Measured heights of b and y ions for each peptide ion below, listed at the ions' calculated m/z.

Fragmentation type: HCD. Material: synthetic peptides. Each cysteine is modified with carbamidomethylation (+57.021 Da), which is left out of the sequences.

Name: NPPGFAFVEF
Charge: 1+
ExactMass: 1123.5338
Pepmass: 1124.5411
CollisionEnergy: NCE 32
msms:
  - [212.103, 15, "b2"]
  - [295.129, 3, "y2"]
  - [309.156, 11, "b3"]
  - [366.177, 16, "b4"]
  - [394.197, 2, "y3"]
  - [513.246, 14, "b5"]
  - [541.266, 3, "y4"]
  - [584.283, 20, "b6"]
  - [731.351, 21, "b7"]
  - [830.420, 26, "b8"]
  - [913.445, 22, "y8"]
  - [959.462, 8, "b9"]
  - [1010.498, 100, "y9"]

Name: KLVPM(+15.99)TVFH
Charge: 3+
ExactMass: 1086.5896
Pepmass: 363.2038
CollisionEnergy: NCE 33
msms:
  - [156.077, 100, "y1"]
  - [242.186, 4, "b2"]
  - [303.145, 39, "y2"]
  - [341.255, 35, "b3"]
  - [374.178, 3, "y6^2"]
  - [402.214, 11, "y3"]
  - [438.307, 12, "b4"]
  - [503.261, 5, "y4"]

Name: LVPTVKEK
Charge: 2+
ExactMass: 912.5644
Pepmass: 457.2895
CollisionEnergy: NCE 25
msms:
  - [213.160, 16, "b2"]
  - [351.213, 100, "y6^2"]
  - [400.747, 1, "y7^2"]
  - [503.319, 2, "y4"]
  - [604.366, 2, "y5"]
  - [701.419, 53, "y6"]

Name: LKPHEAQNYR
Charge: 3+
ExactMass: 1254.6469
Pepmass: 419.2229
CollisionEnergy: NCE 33
msms:
  - [175.119, 14, "y1"]
  - [242.186, 3, "b2"]
  - [303.174, 3, "b5^2"]
  - [338.182, 4, "y2"]
  - [452.225, 19, "y3"]
  - [459.215, 100, "y7^2"]
  - [507.741, 47, "y8^2"]
  - [571.789, 8, "y9^2"]
  - [580.284, 18, "y4"]
  - [651.321, 49, "y5"]
  - [780.363, 94, "y6"]
  - [917.422, 20, "y7"]
  - [1014.475, 5, "y8"]

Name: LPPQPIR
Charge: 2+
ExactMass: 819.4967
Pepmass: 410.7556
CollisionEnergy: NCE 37
msms:
  - [175.119, 26, "y1"]
  - [211.144, 12, "b2"]
  - [288.203, 1, "y2"]
  - [305.687, 21, "y5^2"]
  - [354.214, 17, "y6^2"]
  - [385.256, 39, "y3"]
  - [513.314, 8, "y4"]
  - [533.308, 2, "b5"]
  - [610.367, 100, "y5"]
  - [707.420, 6, "y6"]

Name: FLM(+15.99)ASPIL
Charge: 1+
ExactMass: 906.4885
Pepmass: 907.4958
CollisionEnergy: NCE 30
msms:
  - [132.102, 6, "y1"]
  - [245.186, 12, "y2"]
  - [261.160, 33, "b2"]
  - [342.239, 92, "y3"]
  - [408.195, 100, "b3"]
  - [429.271, 24, "y4"]
  - [479.232, 33, "b4"]
  - [566.264, 48, "b5"]
  - [663.317, 10, "b6"]
  - [776.401, 7, "b7"]

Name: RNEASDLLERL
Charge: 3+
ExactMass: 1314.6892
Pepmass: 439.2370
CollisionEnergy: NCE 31
msms:
  - [132.102, 1, "y1"]
  - [200.601, 2, "b3^2"]
  - [236.119, 3, "b4^2"]
  - [265.668, 6, "y4^2"]
  - [271.151, 5, "b2"]
  - [279.635, 2, "b5^2"]
  - [288.203, 11, "y2"]
  - [322.211, 3, "y5^2"]
  - [400.194, 36, "b3"]
  - [417.246, 83, "y3"]
  - [471.231, 20, "b4"]
  - [530.330, 89, "y4"]
  - [558.263, 9, "b5"]
  - [643.414, 17, "y5"]
  - [673.290, 100, "b6"]
  - [758.441, 11, "y6"]
  - [786.374, 20, "b7"]
  - [845.473, 8, "y7"]